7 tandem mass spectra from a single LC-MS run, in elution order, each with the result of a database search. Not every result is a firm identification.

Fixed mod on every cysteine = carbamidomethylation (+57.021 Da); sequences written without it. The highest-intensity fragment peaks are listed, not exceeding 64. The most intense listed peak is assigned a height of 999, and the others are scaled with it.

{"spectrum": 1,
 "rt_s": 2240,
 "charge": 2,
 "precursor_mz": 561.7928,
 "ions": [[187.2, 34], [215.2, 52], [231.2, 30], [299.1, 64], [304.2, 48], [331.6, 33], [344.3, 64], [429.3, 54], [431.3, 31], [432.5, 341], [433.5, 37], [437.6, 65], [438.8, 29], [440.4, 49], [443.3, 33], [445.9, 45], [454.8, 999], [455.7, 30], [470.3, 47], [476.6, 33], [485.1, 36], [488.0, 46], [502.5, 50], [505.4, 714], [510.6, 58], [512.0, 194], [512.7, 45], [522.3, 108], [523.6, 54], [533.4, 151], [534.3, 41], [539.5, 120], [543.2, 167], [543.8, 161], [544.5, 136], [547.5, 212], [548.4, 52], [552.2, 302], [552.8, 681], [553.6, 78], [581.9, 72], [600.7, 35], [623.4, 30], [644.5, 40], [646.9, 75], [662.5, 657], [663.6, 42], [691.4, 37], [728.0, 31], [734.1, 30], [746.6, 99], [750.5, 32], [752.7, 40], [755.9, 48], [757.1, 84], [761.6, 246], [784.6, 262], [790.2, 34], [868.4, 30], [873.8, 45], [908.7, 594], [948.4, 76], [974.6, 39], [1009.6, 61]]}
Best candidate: ITFVDDKER
Certainty: confident, 99%
Also possible: -
Neutral mass: 1121.571 Da
Assigned peaks:
- b3-H2O, 344.3
- y3, 432.5
- y7 2+, 454.8
- y8 2+, 505.4
- y4, 547.5
- y4 isotope, 548.4
- prec-H2O 2+, 552.8
- y5-H2O, 644.5
- y5, 662.5
- y5 isotope, 663.6
- y6, 761.6
- y7, 908.7

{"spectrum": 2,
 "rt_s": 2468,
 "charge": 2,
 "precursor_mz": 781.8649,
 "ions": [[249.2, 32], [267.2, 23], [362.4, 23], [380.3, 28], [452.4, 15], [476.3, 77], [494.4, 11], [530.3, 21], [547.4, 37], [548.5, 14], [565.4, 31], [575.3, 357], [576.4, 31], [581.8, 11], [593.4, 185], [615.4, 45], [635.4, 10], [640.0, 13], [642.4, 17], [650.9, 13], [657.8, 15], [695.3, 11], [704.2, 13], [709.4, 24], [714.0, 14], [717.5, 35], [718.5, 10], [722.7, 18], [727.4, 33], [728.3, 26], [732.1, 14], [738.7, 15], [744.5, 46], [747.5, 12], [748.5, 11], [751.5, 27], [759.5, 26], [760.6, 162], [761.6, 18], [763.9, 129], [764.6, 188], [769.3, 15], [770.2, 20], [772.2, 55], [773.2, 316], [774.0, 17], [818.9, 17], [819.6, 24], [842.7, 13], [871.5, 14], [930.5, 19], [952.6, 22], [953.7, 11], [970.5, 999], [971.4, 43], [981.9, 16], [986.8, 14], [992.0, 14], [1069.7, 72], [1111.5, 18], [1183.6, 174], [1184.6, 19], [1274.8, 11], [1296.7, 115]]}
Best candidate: EHINVPEEYYNR
Certainty: confident, 99%
Also possible: -
Neutral mass: 1561.715 Da
Assigned peaks:
- b2-H2O, 249.2
- b2, 267.2
- b3-H2O, 362.4
- b3, 380.3
- b4-H2O, 476.3
- a5, 565.4
- b5-H2O, 575.3
- b5, 593.4
- y4, 615.4
- y11 2+, 717.5
- y5-NH3, 727.4
- y5, 744.5
- prec-H2O 2+, 773.2
- b7, 819.6
- y7-H2O, 952.6
- y7-H2O isotope, 953.7
- y7, 970.5
- y7 isotope, 971.4
- y8, 1069.7
- y9, 1183.6
- y9 isotope, 1184.6
- y10, 1296.7

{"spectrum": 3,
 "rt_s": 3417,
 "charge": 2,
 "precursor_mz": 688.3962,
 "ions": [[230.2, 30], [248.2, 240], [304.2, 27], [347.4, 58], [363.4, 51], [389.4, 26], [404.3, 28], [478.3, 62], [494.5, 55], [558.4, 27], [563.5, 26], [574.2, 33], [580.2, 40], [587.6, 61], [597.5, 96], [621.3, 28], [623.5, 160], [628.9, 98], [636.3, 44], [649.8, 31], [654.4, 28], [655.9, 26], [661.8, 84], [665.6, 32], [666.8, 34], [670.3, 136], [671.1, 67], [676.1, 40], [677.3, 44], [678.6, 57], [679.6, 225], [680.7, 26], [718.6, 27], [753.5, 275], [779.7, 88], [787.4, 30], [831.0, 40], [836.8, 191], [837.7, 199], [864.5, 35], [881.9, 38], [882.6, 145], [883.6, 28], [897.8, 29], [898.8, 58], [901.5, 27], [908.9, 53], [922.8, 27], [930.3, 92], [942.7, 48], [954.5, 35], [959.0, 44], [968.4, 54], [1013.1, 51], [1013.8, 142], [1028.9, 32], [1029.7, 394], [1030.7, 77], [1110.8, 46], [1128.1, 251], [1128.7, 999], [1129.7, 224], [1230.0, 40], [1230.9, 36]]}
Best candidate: not identified
Neutral mass: 1374.778 Da

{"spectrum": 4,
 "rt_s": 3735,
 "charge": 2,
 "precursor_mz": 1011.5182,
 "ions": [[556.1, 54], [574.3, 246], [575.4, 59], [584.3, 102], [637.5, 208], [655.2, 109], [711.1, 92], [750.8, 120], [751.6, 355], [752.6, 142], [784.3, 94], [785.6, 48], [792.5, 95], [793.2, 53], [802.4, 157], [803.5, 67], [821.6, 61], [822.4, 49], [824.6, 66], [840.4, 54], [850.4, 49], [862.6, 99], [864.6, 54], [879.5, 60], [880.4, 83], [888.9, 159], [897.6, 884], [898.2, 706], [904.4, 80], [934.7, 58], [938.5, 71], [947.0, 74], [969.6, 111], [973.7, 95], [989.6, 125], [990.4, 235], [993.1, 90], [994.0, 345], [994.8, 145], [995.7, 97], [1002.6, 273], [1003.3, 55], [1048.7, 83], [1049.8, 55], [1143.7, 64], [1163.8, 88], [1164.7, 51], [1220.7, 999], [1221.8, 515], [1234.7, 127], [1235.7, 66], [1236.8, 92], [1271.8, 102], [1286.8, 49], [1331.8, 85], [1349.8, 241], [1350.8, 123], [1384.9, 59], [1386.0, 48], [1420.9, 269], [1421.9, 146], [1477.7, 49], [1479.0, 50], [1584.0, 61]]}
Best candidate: EVPLYAEPIMQPEHLQK
Certainty: confident, 99%
Also possible: -
Neutral mass: 2021.022 Da
Assigned peaks:
- a5, 574.3
- b5-H2O, 584.3
- y5-NH3, 637.5
- y12 2+, 711.1
- y6, 751.6
- y6 isotope, 752.6
- y13 2+, 792.5
- b7, 802.4
- b7 isotope, 803.5
- y7-NH3, 862.6
- y7, 879.5
- y15 2+, 897.6
- y16 2+, 947.0
- prec-H2O 2+, 1002.6
- b10, 1143.7
- y10, 1220.7
- y10 isotope, 1221.8
- b11, 1271.8
- y11-H2O, 1331.8
- y11, 1349.8
- y12, 1420.9
- y12 isotope, 1421.9
- y13, 1584.0

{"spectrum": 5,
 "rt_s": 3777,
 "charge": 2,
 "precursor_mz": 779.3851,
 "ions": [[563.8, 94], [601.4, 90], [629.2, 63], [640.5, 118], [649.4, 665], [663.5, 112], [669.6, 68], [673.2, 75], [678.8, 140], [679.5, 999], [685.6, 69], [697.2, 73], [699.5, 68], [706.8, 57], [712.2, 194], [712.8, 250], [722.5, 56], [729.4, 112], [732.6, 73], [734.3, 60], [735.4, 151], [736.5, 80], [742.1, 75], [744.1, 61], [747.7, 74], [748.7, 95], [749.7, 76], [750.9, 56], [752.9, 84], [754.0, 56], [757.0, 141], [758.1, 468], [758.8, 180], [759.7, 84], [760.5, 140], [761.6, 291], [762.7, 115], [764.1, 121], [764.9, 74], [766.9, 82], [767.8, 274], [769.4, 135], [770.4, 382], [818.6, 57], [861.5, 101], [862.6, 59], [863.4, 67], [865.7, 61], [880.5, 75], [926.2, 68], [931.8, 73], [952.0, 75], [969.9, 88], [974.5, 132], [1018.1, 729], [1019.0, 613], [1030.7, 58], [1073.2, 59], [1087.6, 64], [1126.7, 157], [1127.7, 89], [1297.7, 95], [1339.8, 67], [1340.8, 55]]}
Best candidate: MEPLLLEMEHTSK
Certainty: confident, 99%
Also possible: -
Neutral mass: 1556.756 Da
Assigned peaks:
- y5, 601.4
- y11 2+, 649.4
- b6-H2O, 679.5
- prec-H2O 2+, 770.4
- y7, 861.5
- y7 isotope, 862.6
- y8, 974.5
- y9, 1087.6
- y11, 1297.7

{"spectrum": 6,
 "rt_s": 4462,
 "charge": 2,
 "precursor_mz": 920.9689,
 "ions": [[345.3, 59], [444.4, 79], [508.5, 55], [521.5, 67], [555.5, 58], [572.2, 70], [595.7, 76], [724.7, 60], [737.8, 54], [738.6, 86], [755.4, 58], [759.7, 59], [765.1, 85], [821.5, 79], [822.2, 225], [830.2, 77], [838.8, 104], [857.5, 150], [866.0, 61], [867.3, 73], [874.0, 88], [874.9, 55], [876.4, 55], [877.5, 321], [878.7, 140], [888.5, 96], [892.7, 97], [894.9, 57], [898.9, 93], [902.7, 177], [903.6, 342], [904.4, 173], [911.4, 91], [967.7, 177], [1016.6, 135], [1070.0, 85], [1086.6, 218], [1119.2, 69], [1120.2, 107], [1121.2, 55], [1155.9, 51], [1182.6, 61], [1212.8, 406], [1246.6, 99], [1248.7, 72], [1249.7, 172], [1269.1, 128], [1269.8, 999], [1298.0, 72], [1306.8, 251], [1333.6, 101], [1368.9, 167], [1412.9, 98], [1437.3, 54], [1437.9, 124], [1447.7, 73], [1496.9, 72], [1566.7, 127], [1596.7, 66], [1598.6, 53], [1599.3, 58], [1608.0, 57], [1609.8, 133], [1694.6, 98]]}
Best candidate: VVNCVGPVQEWEVLGR
Certainty: confident, 99%
Also possible: -
Neutral mass: 1839.923 Da
Assigned peaks:
- y3, 345.3
- y4, 444.4
- b5, 572.2
- y6, 759.7
- y13 2+, 765.1
- y14 2+, 822.2
- y7, 888.5
- y8, 1016.6
- y10, 1212.8
- y11, 1269.8
- y12, 1368.9
- b13, 1496.9
- b14, 1609.8

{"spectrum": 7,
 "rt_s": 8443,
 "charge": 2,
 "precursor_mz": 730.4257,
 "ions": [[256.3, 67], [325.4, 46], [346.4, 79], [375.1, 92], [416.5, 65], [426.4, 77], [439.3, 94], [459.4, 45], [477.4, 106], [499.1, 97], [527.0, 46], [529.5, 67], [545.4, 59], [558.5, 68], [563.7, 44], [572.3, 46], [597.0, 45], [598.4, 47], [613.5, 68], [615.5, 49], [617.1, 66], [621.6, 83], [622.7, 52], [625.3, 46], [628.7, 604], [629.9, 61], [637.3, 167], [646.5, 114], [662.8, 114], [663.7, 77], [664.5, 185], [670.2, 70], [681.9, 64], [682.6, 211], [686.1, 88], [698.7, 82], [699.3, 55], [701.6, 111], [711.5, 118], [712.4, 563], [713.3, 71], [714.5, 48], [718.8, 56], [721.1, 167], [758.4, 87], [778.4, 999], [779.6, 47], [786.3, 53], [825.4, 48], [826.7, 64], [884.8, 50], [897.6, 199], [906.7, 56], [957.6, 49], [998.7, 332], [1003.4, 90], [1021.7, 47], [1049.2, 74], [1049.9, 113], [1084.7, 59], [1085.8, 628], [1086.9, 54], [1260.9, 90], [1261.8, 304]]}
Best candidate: unidentified
Neutral mass: 1458.837 Da

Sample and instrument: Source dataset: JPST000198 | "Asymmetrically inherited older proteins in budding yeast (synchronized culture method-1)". The analysed material came from Saccharomyces cerevisiae. Recorded for this sample: material: daughter cells; treatment: alpha-factor synchronization; time: one cell cycle after G1 release; fraction: fraction 5. Digested with trypsin. MS used: LTQ Orbitrap. Fragments were measured at unit resolution, so match them within 0.5 m/z.